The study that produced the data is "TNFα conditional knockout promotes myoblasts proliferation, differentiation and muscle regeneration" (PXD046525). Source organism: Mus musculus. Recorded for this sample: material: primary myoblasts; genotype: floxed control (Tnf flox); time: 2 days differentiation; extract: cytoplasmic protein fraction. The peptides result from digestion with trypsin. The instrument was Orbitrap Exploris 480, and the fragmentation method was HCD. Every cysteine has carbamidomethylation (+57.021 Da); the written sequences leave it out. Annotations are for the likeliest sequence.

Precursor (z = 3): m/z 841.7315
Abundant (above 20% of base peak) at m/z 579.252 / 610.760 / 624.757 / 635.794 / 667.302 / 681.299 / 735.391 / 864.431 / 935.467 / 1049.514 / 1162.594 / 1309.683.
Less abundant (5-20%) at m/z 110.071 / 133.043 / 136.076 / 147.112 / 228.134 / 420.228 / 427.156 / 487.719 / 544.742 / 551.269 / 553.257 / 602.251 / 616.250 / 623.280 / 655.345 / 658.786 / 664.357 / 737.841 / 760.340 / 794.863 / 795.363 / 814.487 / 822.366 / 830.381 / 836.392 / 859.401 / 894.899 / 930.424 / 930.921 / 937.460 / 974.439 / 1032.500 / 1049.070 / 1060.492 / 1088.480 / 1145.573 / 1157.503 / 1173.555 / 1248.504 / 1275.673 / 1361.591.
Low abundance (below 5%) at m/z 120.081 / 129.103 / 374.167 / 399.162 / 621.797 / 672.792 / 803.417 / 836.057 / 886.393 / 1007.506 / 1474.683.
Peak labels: 147.112 y1+ | 420.228 y3+ | 551.269 y4+ | 664.357 y5+ | 735.391 y6+ | 864.431 y7+ | 935.467 y8+ | 1049.514 y9+ | 1162.594 y10+ | 1275.673 y11+ | 427.156 b4+ | 623.280 b6+ | 760.340 b7+ | 859.401 b8+ | 974.439 b9+ | 487.719 b9++ | 1088.480 b10+ | 544.742 b10++ | 1248.504 b11+ | 624.757 b11++ | 1361.591 b12+ | 681.299 b12++ | 1474.683 b13+ | 737.841 b13++ | 794.863 b14++ | 830.381 b15++ | 894.899 b16++ | 930.424 b17++ | 129.103 y1-H2O+ | 1032.500 y9-NH3+ | 1145.573 y10-NH3+ | 616.250 b11-NH3++ | 672.792 b12-NH3++ | 886.393 b16-NH3++ | 399.162 a4+ | 836.057 precursor-NH3+++ | 228.134 internal LN | 110.071 imm(H) | 133.043 imm(C(cam)) | 795.363 b14++ isotope | 836.392 precursor-NH3+++ isotope | 930.921 b17++ isotope
Candidate: DSSHPVHVDNCILNAEALMCIK - high
Chemical formula: C105H171N31O35S3
Calculated mass: 2522.1716 Da
Precursor mass error: +0.4 ppm
Matched intensity: 68%
Backbone bonds with an ion: 16 of 21
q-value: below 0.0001
Protein match: Prolyl 3-hydroxylase 1 (P3h1, Q3V1T4)
Position in protein: 584-605
Protein's organism: Mus musculus
Stretches of unproven order: D1-H4, P5-V6, C20-I21